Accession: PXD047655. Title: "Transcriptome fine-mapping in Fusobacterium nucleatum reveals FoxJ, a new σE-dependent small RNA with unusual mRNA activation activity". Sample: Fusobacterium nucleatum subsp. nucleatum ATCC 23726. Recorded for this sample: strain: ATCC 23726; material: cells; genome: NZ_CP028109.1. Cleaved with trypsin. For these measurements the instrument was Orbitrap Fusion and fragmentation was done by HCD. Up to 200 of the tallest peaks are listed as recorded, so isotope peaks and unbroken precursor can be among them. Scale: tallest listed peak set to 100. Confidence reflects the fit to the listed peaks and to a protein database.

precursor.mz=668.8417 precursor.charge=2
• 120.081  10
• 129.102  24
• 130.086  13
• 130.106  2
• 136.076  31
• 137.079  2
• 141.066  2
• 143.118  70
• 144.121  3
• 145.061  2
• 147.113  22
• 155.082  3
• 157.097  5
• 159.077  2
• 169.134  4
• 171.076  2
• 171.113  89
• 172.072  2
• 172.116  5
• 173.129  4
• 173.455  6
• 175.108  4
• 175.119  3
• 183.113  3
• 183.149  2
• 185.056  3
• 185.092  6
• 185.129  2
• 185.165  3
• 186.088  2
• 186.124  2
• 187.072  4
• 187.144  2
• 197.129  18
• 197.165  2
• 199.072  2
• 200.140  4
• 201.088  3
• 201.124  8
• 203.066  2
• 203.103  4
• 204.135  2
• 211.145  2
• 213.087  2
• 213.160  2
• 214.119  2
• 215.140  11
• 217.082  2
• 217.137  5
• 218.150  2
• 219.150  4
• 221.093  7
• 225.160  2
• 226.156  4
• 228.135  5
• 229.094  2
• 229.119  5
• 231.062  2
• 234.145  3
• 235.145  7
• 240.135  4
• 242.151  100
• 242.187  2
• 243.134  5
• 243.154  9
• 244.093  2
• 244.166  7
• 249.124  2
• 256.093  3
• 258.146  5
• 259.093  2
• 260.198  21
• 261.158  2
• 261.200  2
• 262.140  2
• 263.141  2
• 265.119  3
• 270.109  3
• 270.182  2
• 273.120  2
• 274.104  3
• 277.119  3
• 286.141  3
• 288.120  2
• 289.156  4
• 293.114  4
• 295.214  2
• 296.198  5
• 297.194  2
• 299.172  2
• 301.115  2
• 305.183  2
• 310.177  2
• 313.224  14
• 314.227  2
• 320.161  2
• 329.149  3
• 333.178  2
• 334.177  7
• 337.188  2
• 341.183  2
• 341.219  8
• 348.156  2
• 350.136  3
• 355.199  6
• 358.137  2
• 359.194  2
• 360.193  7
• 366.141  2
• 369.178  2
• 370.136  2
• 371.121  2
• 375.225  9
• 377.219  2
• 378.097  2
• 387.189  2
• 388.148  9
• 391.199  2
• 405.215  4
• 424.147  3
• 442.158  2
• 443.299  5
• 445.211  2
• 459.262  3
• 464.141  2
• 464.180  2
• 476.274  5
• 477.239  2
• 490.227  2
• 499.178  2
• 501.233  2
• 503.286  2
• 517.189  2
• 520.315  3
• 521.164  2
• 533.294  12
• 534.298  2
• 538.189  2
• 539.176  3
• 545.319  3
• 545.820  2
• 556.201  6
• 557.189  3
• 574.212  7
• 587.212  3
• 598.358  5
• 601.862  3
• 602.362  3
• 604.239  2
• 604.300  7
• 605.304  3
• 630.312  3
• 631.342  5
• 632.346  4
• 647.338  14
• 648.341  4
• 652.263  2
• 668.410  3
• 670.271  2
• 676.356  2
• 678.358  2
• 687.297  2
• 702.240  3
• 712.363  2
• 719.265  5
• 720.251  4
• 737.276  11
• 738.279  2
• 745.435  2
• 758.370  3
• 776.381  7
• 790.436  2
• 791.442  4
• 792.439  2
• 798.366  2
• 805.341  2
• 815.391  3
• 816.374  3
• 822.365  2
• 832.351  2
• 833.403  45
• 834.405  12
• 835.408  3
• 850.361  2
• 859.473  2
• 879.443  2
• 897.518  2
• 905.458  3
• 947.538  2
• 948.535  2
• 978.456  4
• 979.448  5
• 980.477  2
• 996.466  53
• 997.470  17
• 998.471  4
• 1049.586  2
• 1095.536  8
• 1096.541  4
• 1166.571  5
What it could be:
1) GLAVYGENGTDIK (confident, 99%)
Mods: none
Formula: C58H93N15O21
Precursor error: +1.3 ppm
Backbone bonds with an ion: 11 of 12
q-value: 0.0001
Protein match: Autotransporter beta-domain protein (HMPREF0397_0697, D5RBW2)
Location: 857-869
Protein's organism: Fusobacterium nucleatum
Peak identities:
y1-18: 129.102
y1-17: 130.086
y1-18 isotope: 130.106
Y immonium: 136.076
Y immonium isotope: 137.079
internal GT-18: 141.066
a2: 143.118
a2 isotope: 144.121
y1: 147.113
internal GT: 159.077
b2: 171.113
internal NG: 172.072
b2 isotope: 172.116
internal LA: 185.129
internal GE: 187.072
internal TD-18: 199.072
internal DI-28: 201.124
internal TD: 217.082
internal YG: 221.093
internal DI: 229.119
internal VY-28: 235.145
b3: 242.151
y2-18: 242.187
b3 isotope: 243.154
internal EN: 244.093
internal GTD-18: 256.093
y2: 260.198
y2 isotope: 261.200
internal VY: 263.141
internal NGT: 273.120
internal GTD: 274.104
internal GEN: 301.115
a4: 313.224
a4 isotope: 314.227
internal VYG: 320.161
internal AVY: 334.177
b4: 341.219
internal YGE: 350.136
internal GENG: 358.137
y3: 375.225
internal GTDI: 387.189
internal NGTD: 388.148
internal AVYG: 391.199
internal YGEN: 464.180
y4: 476.274
y9-17^2+: 490.227
y5: 533.294
y5 isotope: 534.298
y6-17: 630.312
y6: 647.338
y6 isotope: 648.341
y7-18: 758.370
y7: 776.381
y8-18: 815.391
y8-17: 816.374
y8: 833.403
y8 isotope: 834.405
y8 2nd isotope: 835.408
y9-18: 978.456
y9-17: 979.448
y9: 996.466
y9 isotope: 997.470
y9 2nd isotope: 998.471
y10: 1095.536
y10 isotope: 1096.541
y11: 1166.571